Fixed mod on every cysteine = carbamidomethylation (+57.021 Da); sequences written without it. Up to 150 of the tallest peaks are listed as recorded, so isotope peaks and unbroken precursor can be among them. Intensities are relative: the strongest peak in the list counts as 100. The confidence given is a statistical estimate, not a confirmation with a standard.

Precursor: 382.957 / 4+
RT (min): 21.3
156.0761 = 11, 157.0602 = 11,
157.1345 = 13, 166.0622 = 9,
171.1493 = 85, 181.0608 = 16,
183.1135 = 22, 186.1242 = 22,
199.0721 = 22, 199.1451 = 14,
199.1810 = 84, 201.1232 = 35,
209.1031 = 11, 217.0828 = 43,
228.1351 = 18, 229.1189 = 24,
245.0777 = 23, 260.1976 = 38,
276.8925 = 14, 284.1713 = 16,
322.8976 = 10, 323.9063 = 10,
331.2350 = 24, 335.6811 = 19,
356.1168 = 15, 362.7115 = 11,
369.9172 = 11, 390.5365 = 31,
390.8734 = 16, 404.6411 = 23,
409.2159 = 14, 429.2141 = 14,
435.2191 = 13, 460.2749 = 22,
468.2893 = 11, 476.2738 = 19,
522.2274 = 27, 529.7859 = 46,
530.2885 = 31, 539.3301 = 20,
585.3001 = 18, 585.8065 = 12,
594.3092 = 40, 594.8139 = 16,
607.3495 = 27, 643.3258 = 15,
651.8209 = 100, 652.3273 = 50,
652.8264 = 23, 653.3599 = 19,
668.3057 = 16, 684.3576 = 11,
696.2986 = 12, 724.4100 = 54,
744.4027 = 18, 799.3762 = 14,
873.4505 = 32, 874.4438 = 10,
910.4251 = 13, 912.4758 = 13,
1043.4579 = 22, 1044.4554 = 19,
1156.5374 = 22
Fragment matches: 260.1976: y(2) | 331.2350: y(3) | 460.2749: y(4) | 607.3495: y(5) | 744.4027: y(6) | 873.4505: y(7) | 529.7859: y(9)++ | 594.3092: y(10)++ | 651.8209: y(11)++ | 585.3001: y(10)-H2O++ | 199.1810: a(2) | 530.2885: y(9)++ iso1 | 585.8065: y(10)-H2O++ iso1 | 594.8139: y(10)++ iso1 | 652.3273: y(11)++ iso1 | 652.8264: y(11)++ iso2
Possible sequences:
* LIDEGKEHFEAIK (confidence 99%)
Mods: none; Monoisotopic mass: 1527.7933 Da; Matched intensity: 39%; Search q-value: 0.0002

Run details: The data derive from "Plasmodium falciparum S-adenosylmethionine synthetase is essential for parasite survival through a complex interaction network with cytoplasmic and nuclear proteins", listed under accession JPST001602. The protease used was trypsin. How were the ions fragmented? By HCD.